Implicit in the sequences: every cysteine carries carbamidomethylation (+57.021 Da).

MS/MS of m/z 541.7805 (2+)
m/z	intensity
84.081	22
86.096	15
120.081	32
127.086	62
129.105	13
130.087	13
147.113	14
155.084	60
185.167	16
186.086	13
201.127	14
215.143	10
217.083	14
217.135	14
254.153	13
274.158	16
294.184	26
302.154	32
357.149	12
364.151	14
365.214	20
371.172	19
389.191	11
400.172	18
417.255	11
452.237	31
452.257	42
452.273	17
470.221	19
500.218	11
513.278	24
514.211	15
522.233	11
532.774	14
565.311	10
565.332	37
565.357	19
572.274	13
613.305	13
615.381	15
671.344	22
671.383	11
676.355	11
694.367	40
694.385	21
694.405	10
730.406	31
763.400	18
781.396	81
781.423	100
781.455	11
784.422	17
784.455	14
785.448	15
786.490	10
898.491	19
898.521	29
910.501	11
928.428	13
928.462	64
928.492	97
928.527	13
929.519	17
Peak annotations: 147.113 y1 +K, 294.184 y2 +F, 365.214 y3 +A, 452.257 y4 +S, 565.332 y5 +I, 694.385 y6 +E, 781.396 y7 +S, 928.492 y8 +F, 513.278 y9 2+ +P, 155.084 b2 +GP, 302.154 b3 +F, 389.191 b4 +S, 129.105 y1-H2O, 130.087 y1-NH3, 676.355 y6-H2O, 763.400 y7-H2O, 371.172 b4-H2O, 500.218 b5-H2O, 613.305 b6-H2O, 127.086 a2, 274.158 a3, 532.774 p-H2O 2+, 201.127 int. IS, 217.083 int. SE, 84.081 immonium K-NH3, 86.096 immonium L/I, 120.081 immonium F
Likeliest peptide: GPFSEISAFK
Estimated confidence: 0.99
Modifications: none
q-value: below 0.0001
Organism: Homo sapiens
Measured neutral mass: 1081.546 Da
Order not fixed by the main ion series: none

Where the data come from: Derived from Homo sapiens. Recorded for this sample: material: induced pluripotent stem cells; strain: 32R1-P32. The digest was prepared with trypsin. Recorded on TripleTOF 5600.